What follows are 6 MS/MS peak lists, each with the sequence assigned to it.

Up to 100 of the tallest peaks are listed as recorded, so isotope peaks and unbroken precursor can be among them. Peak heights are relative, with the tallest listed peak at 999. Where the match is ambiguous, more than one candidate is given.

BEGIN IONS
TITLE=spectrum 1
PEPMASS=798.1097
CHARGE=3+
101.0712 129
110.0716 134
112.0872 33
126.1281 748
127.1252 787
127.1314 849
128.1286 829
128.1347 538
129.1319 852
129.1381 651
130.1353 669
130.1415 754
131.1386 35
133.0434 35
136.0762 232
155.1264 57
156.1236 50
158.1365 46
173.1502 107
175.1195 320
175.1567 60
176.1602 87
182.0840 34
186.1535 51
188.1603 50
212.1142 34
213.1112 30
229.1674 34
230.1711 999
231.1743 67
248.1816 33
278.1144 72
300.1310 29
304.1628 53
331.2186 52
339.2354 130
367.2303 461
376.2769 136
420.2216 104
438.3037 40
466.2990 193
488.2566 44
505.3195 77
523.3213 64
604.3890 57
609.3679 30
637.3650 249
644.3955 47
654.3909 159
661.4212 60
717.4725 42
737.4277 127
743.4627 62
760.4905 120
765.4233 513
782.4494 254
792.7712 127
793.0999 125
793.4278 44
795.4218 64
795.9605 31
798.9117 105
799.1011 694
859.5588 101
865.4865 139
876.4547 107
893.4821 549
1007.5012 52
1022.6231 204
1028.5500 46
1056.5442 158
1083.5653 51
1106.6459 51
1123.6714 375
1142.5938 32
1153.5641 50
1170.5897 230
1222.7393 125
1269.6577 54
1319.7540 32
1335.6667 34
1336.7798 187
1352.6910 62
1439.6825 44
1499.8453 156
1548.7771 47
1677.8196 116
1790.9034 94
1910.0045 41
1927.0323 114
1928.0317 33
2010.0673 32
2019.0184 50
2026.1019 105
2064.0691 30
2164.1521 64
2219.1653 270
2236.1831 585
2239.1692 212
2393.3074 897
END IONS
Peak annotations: immonium Q at 101.07, immonium H at 110.07, immonium R-NH3 at 112.09, tag reporter at 126.13, tag reporter at 127.13, tag reporter at 127.13, tag reporter at 128.13, tag reporter at 128.13, tag reporter at 129.13, tag reporter at 129.14, tag reporter at 130.14, tag reporter at 130.14, tag reporter at 131.14, immonium Y at 136.08, y1 at 175.12, intact tag at 230.17, intact tag isotope at 231.17, internal-YN at 278.11, internal-GNQ at 300.13, y2 at 304.16, y3(2+) at 331.22, a1 at 339.24, b1 at 367.23, a2 at 438.30, b2 at 466.30, b3 at 523.32, a4 at 609.37, b4 at 637.37, y3-NH3 at 644.40, y3 at 661.42, a5 at 737.43, y4-NH3 at 743.46, y4 at 760.49, b5 at 765.42, y5 at 859.56, a6 at 865.49, b6-NH3 at 876.45, b6 at 893.48, y6 at 1022.62, a7 at 1028.55, b7 at 1056.54, y7-NH3 at 1106.65, y7 at 1123.67, a8 at 1142.59, b8-NH3 at 1153.56, b8 at 1170.59, y8 at 1222.74, b9 at 1269.66, y9-NH3 at 1319.75, y9 at 1336.78, b10-H2O at 1352.69, y10 at 1499.85, y14-NH3 at 1910.00, y14 at 1927.03, y14 isotope at 1928.03, y15 at 2026.10
Assignment: (tmt)-HVGNQQYNVTYVVK(tmt)ER - 0.99
PTMs: a TMT 6/10/11-plex tag on the N-terminus and a TMT 6/10/11-plex tag on K14; Mass error: +0.3 ppm; Source protein: Filamin-B (FLNB, O75369)

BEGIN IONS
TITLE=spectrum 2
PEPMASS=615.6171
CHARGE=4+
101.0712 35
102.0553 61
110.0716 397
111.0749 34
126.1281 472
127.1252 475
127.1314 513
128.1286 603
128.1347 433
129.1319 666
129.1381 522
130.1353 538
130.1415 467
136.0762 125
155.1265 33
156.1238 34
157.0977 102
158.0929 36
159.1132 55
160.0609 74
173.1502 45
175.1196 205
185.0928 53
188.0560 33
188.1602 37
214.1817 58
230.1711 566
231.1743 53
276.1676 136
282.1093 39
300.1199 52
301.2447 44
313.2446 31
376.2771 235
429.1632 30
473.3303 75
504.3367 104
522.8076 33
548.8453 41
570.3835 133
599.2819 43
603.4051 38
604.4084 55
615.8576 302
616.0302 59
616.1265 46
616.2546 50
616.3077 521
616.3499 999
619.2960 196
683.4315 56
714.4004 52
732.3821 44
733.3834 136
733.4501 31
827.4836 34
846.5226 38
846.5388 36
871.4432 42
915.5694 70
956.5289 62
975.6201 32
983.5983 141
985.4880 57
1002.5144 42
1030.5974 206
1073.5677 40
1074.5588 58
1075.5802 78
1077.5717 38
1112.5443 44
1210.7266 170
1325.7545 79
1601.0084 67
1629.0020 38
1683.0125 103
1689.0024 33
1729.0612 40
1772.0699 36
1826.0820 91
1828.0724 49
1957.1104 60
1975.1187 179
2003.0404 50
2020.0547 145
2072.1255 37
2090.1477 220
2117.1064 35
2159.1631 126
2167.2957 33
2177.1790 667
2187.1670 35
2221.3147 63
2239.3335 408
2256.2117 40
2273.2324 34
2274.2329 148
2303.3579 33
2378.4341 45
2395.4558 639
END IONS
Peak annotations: immonium Q at 101.07, tag reporter at 126.13, tag reporter at 127.13, tag reporter at 127.13, tag reporter at 128.13, tag reporter at 128.13, tag reporter at 129.13, tag reporter at 129.14, tag reporter at 130.14, tag reporter at 130.14, intact tag at 230.17, intact tag isotope at 231.17, a1 at 301.24, y1 at 376.28, y2 at 473.33, y3 at 570.38, b4 at 915.57, b5 at 1030.60, a8 at 1601.01, b8 at 1629.00, b10-CH4SO at 1826.08
Assignment: (tmt)-VNK(tmt)DDIQK(tmt)M(ox)NPPK(tmt) - 0.90
PTMs: a TMT 6/10/11-plex tag on the N-terminus, a TMT 6/10/11-plex tag on K3, a TMT 6/10/11-plex tag on K8, oxidation on M9 and a TMT 6/10/11-plex tag on K13; Mass error: +0.2 ppm

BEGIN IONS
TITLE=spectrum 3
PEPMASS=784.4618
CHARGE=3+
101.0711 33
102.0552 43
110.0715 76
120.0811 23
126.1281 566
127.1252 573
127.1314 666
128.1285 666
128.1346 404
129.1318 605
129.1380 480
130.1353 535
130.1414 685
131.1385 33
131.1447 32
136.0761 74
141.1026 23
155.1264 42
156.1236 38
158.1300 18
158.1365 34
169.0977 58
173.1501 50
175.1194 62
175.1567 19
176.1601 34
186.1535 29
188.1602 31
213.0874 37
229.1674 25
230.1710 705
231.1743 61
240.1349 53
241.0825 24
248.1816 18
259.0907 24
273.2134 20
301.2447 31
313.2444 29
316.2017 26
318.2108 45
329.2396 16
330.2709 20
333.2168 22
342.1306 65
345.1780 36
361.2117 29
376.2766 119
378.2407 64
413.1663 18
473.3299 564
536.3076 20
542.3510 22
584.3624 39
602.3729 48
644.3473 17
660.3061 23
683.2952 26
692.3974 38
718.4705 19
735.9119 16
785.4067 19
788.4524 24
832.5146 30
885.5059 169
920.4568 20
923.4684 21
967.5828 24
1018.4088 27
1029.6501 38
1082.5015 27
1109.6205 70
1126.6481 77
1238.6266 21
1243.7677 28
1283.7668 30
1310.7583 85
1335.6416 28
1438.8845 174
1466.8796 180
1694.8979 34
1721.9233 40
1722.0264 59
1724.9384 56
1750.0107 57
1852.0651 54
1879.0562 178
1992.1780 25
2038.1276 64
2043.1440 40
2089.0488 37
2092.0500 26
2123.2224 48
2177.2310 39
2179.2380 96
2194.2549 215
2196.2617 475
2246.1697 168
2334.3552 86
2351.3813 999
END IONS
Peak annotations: immonium E at 102.06, tag reporter at 126.13, tag reporter at 127.13, tag reporter at 127.13, tag reporter at 128.13, tag reporter at 128.13, tag reporter at 129.13, tag reporter at 129.14, tag reporter at 130.14, tag reporter at 130.14, tag reporter at 131.14, tag reporter at 131.14, immonium Y at 136.08, intact tag at 230.17, intact tag isotope at 231.17, a1 at 333.22, b1 at 361.21, y1 at 376.28, y2 at 473.33, y3-H2O at 584.36, y3 at 602.37, b2 at 718.47, y4 at 788.45, b3 at 832.51, y5 at 885.51, b5 at 1109.62, a6 at 1438.88, b6 at 1466.88, a8 at 1722.03, b8 at 1750.01, b9 at 1879.06, parent at 2351.38
Assignment: (tmt)-MK(tmt)NYNK(tmt)PWEPK(tmt) - 0.99
PTMs: a TMT 6/10/11-plex tag on the N-terminus, a TMT 6/10/11-plex tag on K2, a TMT 6/10/11-plex tag on K6 and a TMT 6/10/11-plex tag on K11; Mass error: -0.3 ppm; Source protein: ATP synthase F(0) complex subunit 8 (MT-ATP8, P03928)

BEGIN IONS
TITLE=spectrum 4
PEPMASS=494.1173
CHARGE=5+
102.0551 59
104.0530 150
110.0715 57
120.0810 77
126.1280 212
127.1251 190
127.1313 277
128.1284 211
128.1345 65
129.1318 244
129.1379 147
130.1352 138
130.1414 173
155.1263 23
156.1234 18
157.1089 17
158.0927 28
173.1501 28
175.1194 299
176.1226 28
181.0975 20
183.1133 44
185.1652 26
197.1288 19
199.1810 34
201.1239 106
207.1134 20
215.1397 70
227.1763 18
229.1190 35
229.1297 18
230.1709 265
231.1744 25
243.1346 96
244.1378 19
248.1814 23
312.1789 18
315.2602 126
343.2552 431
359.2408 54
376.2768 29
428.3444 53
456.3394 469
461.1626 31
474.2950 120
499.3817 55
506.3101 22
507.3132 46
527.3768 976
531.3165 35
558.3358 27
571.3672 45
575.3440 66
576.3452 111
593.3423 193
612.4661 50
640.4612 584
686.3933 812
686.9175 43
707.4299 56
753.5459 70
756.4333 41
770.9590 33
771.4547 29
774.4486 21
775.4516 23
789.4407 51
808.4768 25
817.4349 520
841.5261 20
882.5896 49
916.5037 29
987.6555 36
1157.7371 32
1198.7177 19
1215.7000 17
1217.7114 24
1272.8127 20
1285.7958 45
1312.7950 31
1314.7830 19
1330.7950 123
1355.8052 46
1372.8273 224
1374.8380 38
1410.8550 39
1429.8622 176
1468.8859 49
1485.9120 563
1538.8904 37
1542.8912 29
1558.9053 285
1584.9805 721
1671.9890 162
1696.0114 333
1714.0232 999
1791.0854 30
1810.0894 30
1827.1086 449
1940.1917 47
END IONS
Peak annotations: immonium E at 102.06, immonium M at 104.05, immonium H at 110.07, tag reporter at 126.13, tag reporter at 127.13, tag reporter at 127.13, tag reporter at 128.13, tag reporter at 128.13, tag reporter at 129.13, tag reporter at 129.14, tag reporter at 130.14, tag reporter at 130.14, y1-H2O at 157.11, y1-NH3 at 158.09, y1 at 175.12, y1 isotope at 176.12, internal-LS-H2O at 183.11, internal-LL-CO at 199.18, internal-LS at 201.12, internal-LE-CO at 215.14, internal-LL at 227.18, internal-EV at 229.12, intact tag at 230.17, intact tag isotope at 231.17, internal-LE at 243.13, internal-LE isotope at 244.14, y2 at 312.18, a1 at 315.26, b1 at 343.26, a2 at 428.34, b2 at 456.34, a3 at 499.38, b3 at 527.38, a4 at 612.47, b4 at 640.46, y7(2+) at 686.92, b5 at 753.55, b6 at 882.59, y5 at 1157.74, y6 at 1285.80, y7-NH3 at 1355.81, y7 at 1372.83, y8-NH3 at 1468.89, y8 at 1485.91, y9 at 1584.98, y10-H2O at 1696.01, y10 at 1714.02, y11-NH3 at 1810.09, y11 at 1827.11, y12 at 1940.19
Assignment: (tmt)-LIALLEVLSQK(tmt)K(tmt)MHR - 0.99
PTMs: a TMT 6/10/11-plex tag on the N-terminus, a TMT 6/10/11-plex tag on K11 and a TMT 6/10/11-plex tag on K12; Mass error: +0.5 ppm; Source protein: Filamin-A (FLNA, P21333)

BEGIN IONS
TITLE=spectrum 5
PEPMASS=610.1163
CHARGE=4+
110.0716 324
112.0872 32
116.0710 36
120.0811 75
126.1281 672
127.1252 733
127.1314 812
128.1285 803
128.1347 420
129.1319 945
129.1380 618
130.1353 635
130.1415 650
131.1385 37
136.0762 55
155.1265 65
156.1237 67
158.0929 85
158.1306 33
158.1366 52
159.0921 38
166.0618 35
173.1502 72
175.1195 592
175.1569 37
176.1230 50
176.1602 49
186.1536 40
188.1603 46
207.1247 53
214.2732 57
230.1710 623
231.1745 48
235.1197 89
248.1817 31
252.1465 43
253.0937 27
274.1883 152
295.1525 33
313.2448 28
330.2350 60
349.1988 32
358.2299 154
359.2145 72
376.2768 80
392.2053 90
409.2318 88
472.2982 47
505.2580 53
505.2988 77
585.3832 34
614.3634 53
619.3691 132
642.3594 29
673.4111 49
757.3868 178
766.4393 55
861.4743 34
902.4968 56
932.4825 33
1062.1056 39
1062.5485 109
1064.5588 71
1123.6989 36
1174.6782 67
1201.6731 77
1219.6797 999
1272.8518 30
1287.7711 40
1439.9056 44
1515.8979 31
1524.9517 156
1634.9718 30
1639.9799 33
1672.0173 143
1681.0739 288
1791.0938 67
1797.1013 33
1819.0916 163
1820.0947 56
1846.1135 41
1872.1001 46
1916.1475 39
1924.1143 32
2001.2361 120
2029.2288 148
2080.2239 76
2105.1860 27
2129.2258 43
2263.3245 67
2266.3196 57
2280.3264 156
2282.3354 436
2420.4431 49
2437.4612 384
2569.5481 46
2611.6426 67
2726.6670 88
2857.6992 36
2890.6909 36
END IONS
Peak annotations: immonium H at 110.07, immonium R-NH3 at 112.09, immonium F at 120.08, tag reporter at 126.13, tag reporter at 127.13, tag reporter at 127.13, tag reporter at 128.13, tag reporter at 128.13, tag reporter at 129.13, tag reporter at 129.14, tag reporter at 130.14, tag reporter at 130.14, tag reporter at 131.14, y1-NH3 at 158.09, y1 at 175.12, y1 isotope at 176.12, intact tag at 230.17, intact tag isotope at 231.17, y2-NH3 at 295.15, a1 at 330.24, b1 at 358.23, y3-NH3 at 392.21, y3 at 409.23, b2 at 505.30, a3 at 614.36, y5 at 619.37, b3 at 642.36, internal-DSK(tmt)I at 673.41, b4 at 757.39, y6 at 766.44, y7 at 1123.70, b6 at 1201.67, b8 at 1672.02, y10 at 1681.07, a9 at 1791.09, b9 at 1819.09, b9 isotope at 1820.09, b10 at 1916.15, a11 at 2001.24, b11 at 2029.23, y13 at 2080.22, b13 at 2263.32, parent at 2437.46
Assignment: (tmt)-QFHDSK(tmt)IK(tmt)FPLPHR - 0.99
PTMs: a TMT 6/10/11-plex tag on the N-terminus, a TMT 6/10/11-plex tag on K6 and a TMT 6/10/11-plex tag on K8; Mass error: -0.1 ppm; Source protein: Large ribosomal subunit protein eL20 (RPL18A, Q02543)

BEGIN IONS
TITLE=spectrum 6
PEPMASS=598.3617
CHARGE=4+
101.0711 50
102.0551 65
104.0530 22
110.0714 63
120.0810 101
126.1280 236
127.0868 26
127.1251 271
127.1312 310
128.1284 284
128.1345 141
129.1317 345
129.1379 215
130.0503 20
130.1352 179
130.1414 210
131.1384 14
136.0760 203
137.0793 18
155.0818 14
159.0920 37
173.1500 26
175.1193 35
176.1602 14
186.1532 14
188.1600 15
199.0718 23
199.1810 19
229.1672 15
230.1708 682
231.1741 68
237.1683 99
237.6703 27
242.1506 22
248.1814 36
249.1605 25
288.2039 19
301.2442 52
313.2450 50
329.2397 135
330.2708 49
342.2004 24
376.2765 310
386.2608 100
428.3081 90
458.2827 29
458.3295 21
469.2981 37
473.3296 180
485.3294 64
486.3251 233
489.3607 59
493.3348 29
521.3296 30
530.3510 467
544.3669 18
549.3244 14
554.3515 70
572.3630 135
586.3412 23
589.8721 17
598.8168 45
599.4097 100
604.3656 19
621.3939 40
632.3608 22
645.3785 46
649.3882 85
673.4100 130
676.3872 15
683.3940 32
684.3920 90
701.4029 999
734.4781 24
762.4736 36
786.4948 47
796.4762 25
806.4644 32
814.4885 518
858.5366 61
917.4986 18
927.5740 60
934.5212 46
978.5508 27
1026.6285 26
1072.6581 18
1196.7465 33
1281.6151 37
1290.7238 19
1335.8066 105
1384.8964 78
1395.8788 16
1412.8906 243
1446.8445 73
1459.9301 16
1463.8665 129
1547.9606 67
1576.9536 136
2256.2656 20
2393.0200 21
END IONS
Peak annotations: immonium Q at 101.07, immonium E at 102.06, tag reporter at 126.13, internal-GP-CO at 127.09, tag reporter at 127.13, tag reporter at 127.13, tag reporter at 128.13, tag reporter at 128.13, tag reporter at 129.13, tag reporter at 129.14, tag reporter at 130.14, tag reporter at 130.14, tag reporter at 131.14, immonium Y at 136.08, immonium Y isotope at 137.08, internal-GP at 155.08, intact tag at 230.17, intact tag isotope at 231.17, y2(2+) at 237.17, y2(2+) isotope at 237.67, internal-IQ at 242.15, a1 at 301.24, b1 at 329.24, y1 at 376.28, b2 at 428.31, internal-QK(tmt)-CO at 458.33, y2 at 473.33, b3 at 485.33, internal-QK(tmt) at 486.33, internal-K(tmt)Y-CO at 493.33, internal-K(tmt)Y at 521.33, y3 at 530.35, a4 at 544.37, b4-H2O at 554.35, b4 at 572.36, internal-IQK(tmt) at 599.41, y4 at 645.38, internal-QK(tmt)Y at 649.39, a5 at 673.41, b5-H2O at 683.39, y5-H2O at 684.39, b5 at 701.40, internal-IQK(tmt)Y at 762.47, a6 at 786.49, b6-H2O at 796.48, b6 at 814.49, b7 at 927.57, y7 at 978.55, y8 at 1335.81, a9 at 1384.90, b9 at 1412.89, y9-NH3 at 1446.84, y9 at 1463.87, y10 at 1576.95
Assignment: (tmt)-VVGSELIQK(tmt)YLGDGPK(tmt) - 0.99
PTMs: a TMT 6/10/11-plex tag on the N-terminus, a TMT 6/10/11-plex tag on K9 and a TMT 6/10/11-plex tag on K16; Mass error: -0.5 ppm; Source protein: 26S proteasome regulatory subunit 4 (PSMC1, P62191)

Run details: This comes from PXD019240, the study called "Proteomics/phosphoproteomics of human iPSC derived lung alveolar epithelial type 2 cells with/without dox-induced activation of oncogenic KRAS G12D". The sample comes from Homo sapiens. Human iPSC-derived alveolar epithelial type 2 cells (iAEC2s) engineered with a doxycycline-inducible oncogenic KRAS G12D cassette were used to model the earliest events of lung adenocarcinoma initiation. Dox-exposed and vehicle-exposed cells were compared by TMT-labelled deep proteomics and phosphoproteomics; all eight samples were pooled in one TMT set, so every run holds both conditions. Protease: trypsin. Instrument for these spectra: Q Exactive HF-X. The peak lists were processed by MaxQuant, which moves fragments of known charge to their 1+ m/z.